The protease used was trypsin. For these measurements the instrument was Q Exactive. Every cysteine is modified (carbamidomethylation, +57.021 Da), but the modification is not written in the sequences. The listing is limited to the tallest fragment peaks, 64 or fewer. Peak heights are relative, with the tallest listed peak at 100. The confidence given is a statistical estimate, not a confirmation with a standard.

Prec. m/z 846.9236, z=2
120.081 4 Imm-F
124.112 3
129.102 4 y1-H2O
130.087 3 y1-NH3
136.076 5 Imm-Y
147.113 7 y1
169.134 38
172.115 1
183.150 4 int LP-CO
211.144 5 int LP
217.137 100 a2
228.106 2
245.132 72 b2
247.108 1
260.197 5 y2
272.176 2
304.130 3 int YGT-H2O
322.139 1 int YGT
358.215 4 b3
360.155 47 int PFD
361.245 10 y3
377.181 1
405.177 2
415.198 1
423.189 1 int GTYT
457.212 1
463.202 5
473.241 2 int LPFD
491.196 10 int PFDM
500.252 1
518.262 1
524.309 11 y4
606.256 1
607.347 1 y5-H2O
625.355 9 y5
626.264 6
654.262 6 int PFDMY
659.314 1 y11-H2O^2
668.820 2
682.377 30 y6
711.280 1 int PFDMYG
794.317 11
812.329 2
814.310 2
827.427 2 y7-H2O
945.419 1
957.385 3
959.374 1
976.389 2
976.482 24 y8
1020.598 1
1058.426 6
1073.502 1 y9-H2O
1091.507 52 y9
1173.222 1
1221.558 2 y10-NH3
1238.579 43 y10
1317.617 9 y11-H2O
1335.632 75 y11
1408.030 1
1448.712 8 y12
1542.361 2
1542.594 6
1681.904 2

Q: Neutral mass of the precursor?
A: First m/z − 1.00728, then × 2: 1691.833 Da.

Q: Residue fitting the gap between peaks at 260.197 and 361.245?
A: The observed gap, 101.048, agrees with the residue mass of threonine (T), 101.048.

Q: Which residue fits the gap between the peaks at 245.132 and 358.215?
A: They sit 113.083 apart, and that matches leucine or isoleucine (L/I) (residue mass 113.084).

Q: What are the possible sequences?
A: IMLPFDMYGTYTLK
Confidence: 0.99

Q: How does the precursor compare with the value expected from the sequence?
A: m/z calculated: 846.9224. Resulting error: +1.4 ppm.